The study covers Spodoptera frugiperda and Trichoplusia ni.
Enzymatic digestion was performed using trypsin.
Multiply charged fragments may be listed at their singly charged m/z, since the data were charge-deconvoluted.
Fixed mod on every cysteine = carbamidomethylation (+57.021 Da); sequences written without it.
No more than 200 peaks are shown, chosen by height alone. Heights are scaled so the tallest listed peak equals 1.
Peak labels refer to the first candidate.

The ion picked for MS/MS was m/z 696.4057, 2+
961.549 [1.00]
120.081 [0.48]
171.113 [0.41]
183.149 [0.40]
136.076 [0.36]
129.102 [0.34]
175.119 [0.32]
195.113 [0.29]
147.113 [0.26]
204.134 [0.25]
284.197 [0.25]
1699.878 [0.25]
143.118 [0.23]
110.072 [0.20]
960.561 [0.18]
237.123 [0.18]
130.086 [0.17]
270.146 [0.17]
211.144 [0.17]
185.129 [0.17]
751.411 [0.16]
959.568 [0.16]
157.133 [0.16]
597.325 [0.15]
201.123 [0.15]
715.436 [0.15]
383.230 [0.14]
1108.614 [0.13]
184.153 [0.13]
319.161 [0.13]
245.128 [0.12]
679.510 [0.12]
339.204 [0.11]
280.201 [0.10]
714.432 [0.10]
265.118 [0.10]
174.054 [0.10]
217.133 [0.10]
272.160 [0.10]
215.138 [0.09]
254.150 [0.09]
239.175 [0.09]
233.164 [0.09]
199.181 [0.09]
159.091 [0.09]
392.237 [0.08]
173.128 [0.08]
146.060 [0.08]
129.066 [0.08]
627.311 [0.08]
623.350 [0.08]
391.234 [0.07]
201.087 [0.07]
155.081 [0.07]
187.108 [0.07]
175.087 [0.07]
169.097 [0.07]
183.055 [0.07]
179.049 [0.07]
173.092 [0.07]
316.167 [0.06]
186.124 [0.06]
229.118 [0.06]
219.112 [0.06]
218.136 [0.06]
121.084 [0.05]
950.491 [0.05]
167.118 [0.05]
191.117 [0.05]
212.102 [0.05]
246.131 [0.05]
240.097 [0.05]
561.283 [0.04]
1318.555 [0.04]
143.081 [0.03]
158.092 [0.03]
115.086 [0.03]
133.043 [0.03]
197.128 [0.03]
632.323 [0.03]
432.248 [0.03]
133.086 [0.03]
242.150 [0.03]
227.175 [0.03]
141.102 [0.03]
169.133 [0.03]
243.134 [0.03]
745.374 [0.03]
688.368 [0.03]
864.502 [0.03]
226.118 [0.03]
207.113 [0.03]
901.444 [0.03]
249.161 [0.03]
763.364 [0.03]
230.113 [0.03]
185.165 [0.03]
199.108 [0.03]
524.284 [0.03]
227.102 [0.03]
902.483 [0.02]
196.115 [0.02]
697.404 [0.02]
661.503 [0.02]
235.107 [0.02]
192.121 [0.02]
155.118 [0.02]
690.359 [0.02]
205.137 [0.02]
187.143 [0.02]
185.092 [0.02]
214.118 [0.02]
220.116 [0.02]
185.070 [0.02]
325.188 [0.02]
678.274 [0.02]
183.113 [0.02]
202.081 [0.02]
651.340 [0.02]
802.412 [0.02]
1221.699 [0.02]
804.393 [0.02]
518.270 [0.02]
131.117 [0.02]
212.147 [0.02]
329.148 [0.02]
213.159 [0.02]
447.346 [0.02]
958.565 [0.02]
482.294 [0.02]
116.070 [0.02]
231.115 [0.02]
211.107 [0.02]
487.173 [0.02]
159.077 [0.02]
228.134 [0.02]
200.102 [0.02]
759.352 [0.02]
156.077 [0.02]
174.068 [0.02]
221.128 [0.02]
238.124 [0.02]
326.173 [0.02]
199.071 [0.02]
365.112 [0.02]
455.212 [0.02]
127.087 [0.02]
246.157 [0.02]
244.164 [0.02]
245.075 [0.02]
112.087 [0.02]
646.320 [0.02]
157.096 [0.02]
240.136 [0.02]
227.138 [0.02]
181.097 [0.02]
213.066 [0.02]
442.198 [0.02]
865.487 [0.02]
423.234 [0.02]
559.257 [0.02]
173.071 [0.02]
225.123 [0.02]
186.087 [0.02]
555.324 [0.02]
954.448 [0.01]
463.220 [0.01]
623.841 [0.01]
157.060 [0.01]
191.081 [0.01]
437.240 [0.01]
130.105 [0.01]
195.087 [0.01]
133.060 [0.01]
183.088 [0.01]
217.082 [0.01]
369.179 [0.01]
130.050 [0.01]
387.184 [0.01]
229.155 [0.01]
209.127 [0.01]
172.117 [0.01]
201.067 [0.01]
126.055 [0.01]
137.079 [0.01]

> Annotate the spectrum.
{"175.119": "y1 +R", "423.234": "y3 +FT", "524.284": "y4 +T", "623.350": "y5 +V", "751.411": "y6 +Q", "864.502": "y7 +I", "961.549": "y8 +P", "1108.614": "y9 +F", "1221.699": "y10 +L", "171.113": "b2 +AV", "284.197": "b3 +L", "158.092": "y1-NH3", "143.118": "a2", "339.204": "int(PIQ)", "112.087": "Imm-R-NH3", "120.081": "Imm-F", "121.084": "Imm-F iso1", "172.117": "b2 iso1"}

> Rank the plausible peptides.
1. AVLFPIQVTFTR [99%]